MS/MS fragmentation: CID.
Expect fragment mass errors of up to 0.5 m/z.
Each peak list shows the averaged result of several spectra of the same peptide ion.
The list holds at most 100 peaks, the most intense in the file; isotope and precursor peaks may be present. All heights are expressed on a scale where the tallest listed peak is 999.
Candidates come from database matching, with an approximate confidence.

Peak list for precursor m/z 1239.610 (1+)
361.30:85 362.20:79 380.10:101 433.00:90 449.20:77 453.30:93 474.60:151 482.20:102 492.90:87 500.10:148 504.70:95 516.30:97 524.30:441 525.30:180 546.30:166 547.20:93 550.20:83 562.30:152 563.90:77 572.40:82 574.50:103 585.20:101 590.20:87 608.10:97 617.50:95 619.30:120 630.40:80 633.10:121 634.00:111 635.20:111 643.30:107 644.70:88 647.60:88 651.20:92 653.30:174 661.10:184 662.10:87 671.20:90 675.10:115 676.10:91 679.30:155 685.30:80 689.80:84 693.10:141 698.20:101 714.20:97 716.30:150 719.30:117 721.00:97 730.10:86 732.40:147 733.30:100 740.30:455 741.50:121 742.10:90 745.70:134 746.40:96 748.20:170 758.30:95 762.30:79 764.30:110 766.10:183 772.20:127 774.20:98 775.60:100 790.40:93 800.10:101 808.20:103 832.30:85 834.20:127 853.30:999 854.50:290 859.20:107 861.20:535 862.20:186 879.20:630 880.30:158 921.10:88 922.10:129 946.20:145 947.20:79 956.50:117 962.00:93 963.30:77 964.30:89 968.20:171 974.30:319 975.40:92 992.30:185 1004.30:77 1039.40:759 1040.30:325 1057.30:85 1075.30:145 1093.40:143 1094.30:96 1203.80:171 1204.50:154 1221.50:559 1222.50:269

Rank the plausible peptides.
AEADISEYITK
Confidence: almost certain, 99%

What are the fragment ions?
ion	m/z
y4	524.30
y5	653.30
y6	740.30
y7	853.30
y9	1039.40
b5	500.10
b8	879.20
b9	992.30
b10	1093.40
y5-H2O	635.20
b7-H2O	698.20
b8-H2O	861.20
b9-H2O	974.30
b10-H2O	1075.30
a9	964.30
precursor-H2O	1221.50
y4+i	525.30
b8-H2O+i	862.20
b8+i	880.30
b9-H2O+i	975.40
y9+i	1040.30
b10+i	1094.30

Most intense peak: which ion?
m/z 853.30 is due to y7, that is, the last 7 residues (ISEYITK), charge 1+.

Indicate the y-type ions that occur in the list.
y4, y5, y6, y7 and y9.

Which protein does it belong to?
Protein GnsB (gnsB, P77695), residues 10 to 20.

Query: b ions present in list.
b5, b8, b9 and b10.